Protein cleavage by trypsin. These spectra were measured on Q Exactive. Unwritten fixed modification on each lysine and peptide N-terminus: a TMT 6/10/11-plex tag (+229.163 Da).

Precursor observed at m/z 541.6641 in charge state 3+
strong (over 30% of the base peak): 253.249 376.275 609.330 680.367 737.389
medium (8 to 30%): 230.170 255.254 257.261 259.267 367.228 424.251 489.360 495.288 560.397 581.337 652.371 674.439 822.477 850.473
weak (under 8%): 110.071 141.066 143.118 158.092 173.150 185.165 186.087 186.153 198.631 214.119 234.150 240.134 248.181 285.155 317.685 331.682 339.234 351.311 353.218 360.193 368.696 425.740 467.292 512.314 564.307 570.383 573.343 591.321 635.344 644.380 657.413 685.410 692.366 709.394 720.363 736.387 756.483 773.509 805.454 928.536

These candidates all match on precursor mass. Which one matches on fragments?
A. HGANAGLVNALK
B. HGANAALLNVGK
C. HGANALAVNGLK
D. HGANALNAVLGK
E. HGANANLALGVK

The answer is A. The b and y ions that match come to 13 for A, 6 for B, 7 for C, 6 for D and 6 for E.

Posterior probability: 99%
Matched peaks: imm(H) at 110.071 | internal AN-CO at 158.092 | internal AN at 186.087 | internal VN at 214.119 | intact tag at 230.170 | internal VNA at 285.155 | b5-H2O++ at 331.682 | a1 at 339.234 | b6-H2O++ at 360.193 | b1 at 367.228 | y1 at 376.275 | b2 at 424.251 | b7++ at 425.740 | a3 at 467.292 | y2 at 489.360 | b3 at 495.288 | y3 at 560.397 | a4 at 581.337 | b4-H2O at 591.321 | b4 at 609.330 | a5 at 652.371 | y4-NH3 at 657.413 | y4 at 674.439 | b5 at 680.367 | a6 at 709.394 | b6-NH3 at 720.363 | b6 at 737.389 | y5-NH3 at 756.483 | y5 at 773.509 | a7 at 822.477 | b7 at 850.473